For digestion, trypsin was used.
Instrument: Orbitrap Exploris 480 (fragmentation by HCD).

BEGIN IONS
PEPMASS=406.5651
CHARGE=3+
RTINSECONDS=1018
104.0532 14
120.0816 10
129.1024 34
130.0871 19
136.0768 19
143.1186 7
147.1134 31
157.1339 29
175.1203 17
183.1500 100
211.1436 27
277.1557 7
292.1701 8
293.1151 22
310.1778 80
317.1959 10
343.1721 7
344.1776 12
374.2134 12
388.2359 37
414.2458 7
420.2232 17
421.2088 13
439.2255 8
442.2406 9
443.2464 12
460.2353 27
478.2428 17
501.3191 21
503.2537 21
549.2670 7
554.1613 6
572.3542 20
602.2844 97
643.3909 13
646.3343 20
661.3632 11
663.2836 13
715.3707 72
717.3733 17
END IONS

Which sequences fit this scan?
HGPVSPAALAAAR, probability 99%

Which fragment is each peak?
388.2359 y4, 460.2353 b5-H2O, 501.3191 y5, 646.3343 b7, 572.3542 y6, 478.2428 b5, 717.3733 b8, 175.1203 y1, 643.3909 y7, 317.1959 y3, 442.2406 b10-H2O++, 414.2458 y9++

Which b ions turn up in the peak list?
b5, b7 and b8.

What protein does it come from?
Anti-anti-sigma factor (C3Y92_08810, A0A4P6I0Q2, Solidesulfovibrio carbinolicus), residues 77 to 89.